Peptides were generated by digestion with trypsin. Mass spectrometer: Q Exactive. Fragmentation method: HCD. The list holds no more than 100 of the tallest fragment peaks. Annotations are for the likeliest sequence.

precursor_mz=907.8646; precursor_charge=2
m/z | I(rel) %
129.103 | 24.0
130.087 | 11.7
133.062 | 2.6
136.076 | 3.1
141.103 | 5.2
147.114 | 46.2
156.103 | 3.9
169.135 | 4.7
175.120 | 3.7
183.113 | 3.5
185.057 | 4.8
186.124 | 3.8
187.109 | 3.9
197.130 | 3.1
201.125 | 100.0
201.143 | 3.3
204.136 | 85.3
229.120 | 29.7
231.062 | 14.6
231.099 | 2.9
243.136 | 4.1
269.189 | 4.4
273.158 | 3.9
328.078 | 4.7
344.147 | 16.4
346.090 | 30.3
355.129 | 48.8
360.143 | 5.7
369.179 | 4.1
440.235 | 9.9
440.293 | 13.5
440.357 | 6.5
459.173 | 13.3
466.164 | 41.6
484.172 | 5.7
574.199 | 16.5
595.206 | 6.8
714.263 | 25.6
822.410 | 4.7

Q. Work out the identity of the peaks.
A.
147.114 y1+
204.136 y2+
355.129 y3+
484.172 y4+
714.263 y6+
229.120 b2+
344.147 b3+
459.173 b4+
574.199 b5+
129.103 y1-H2O+
130.087 y1-NH3+
186.124 y2-H2O+
187.109 y2-NH3+
466.164 y4-H2O+
595.206 y5-H2O+
201.125 a2+
231.062 DD internal
231.099 TE internal
243.136 LE internal
346.090 DDD internal
360.143 TEE internal

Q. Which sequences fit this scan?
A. DIDDDLEGEVTEEC[Trioxidation]GK [90%]